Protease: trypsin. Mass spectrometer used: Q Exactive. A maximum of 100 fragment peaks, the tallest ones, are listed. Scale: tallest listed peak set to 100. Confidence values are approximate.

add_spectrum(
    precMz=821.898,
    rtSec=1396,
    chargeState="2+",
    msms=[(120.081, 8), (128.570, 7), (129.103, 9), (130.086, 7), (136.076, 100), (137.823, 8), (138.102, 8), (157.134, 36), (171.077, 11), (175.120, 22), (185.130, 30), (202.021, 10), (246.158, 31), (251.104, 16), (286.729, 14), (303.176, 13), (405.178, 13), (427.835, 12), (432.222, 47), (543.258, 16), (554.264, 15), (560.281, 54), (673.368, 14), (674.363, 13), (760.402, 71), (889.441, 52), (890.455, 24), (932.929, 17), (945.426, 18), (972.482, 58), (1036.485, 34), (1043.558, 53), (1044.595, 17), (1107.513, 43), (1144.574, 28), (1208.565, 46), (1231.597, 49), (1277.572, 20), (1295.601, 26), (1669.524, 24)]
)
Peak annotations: y1 = 175.120, y2 = 246.158, y4 = 432.222, y5 = 560.281, y6 = 673.368, y7 = 760.402, y8 = 889.441, y9 = 1036.485, y10 = 1107.513, y10^2 = 554.264, y11 = 1208.565, y12 = 1295.601, b2 = 185.130, y5-NH3 = 543.258, y9-CH4SO = 972.482, y11-CH4SO = 1144.574, y12-CH4SO = 1231.597, y12-H2O = 1277.572, a2 = 157.134, int YS = 251.104, imm(Y) = 136.076
Possible identities:
1. ALYSTAM(+15.99)ESIQGEAR: 99%
Modifications: oxidation on M7
Molecular formula: C68H111N19O26S
Theoretical neutral mass: 1641.7668 Da
Intensity explained: 74%
Cleavages seen: 12 of 14
Neutral mass: 1641.781 Da
Residues the ladder does not order: A1-L2, G12-E13